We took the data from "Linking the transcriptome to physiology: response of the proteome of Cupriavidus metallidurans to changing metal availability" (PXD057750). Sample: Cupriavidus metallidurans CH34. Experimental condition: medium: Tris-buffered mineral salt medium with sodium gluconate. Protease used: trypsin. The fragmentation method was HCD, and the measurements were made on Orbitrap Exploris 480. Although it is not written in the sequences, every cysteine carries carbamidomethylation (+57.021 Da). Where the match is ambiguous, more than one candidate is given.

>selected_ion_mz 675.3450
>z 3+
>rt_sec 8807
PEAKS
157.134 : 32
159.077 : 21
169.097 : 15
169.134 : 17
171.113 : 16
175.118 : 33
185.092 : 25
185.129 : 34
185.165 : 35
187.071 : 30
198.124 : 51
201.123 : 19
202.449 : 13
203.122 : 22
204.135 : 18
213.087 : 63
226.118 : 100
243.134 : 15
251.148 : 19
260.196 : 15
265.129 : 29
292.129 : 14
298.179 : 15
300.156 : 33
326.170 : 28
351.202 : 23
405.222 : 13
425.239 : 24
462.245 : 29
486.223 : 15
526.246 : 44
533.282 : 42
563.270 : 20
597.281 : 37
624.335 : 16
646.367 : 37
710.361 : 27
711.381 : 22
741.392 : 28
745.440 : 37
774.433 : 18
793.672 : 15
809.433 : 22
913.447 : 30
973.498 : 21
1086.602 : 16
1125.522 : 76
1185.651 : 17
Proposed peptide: DAIDAYQPDLIVLAGFM[+15.9949]R
Probability correct: 0.99
Modifications: oxidation on M17 | Bonds covered: 9 of 17 | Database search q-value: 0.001 | Protein: Phosphoribosylglycinamide formyltransferase (purN, Q1LJC5) | Taxon: Cupriavidus metallidurans | Observed mass: 2023.013 Da | Residues the ladder does not order: D1-A2, D4-A5, Y6-Q7, P8-I11, G15-M17
Ion assignments: y4+ 526.246, y5-CH4SO+ 533.282, y6-CH4SO+ 646.367, y5+ 597.281, y7-CH4SO+ 745.440, b3+ 300.156, y1+ 175.118, b2+ 187.071, y4-CH4SO+ 462.245, PDL internal 326.170, y6+ 710.361, y7+ 809.433, a2+ 159.077, y11++ 624.335, b5+ 486.223, y7++ 405.222